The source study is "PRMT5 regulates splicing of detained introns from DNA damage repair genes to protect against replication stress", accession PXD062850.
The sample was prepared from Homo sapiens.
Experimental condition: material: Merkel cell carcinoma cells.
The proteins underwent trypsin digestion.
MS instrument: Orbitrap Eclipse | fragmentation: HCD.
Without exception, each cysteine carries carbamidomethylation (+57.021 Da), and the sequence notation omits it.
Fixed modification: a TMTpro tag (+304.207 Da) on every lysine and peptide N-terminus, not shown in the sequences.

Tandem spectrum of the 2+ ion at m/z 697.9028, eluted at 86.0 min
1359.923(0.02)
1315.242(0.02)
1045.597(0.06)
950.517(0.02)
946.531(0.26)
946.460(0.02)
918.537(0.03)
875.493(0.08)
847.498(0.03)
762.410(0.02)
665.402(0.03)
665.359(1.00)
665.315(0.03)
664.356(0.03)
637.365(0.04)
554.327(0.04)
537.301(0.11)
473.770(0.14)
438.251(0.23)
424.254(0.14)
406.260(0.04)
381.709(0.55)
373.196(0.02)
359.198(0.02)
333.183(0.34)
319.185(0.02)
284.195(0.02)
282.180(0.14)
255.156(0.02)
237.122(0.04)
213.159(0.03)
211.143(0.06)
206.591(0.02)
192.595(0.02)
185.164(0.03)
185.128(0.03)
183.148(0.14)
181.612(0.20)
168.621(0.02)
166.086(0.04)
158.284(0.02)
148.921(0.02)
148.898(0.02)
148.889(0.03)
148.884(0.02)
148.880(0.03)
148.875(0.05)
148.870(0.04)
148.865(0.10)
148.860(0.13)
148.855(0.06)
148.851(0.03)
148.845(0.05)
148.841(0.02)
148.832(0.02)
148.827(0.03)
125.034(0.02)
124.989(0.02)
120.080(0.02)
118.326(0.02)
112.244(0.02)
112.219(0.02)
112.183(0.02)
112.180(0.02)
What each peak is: y(1)+ 166.086; y(2)+ 237.122; b(1)+ 406.260; b(2)+ 537.301; b(3)+ 665.359; b(4)+ 762.410; b(5)+ 875.493; b(6)+ 946.531; b(7)+ 1045.597; a(3)+ 637.365; a(5)+ 847.498; a(6)+ 918.537; int PLA 282.180; int LAV 284.195; F immonium 120.080
Hits:
* TMQPLAVLAF: firm
Theoretical neutral mass: 1393.7964 Da
Precursor mass error: -3.8 ppm
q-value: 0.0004
Protein match: Guanine nucleotide-binding protein subunit beta-like protein 1 (GNB1L, Q9BYB4)
Organism: Homo sapiens
Peptide ends: one end was not made by the enzyme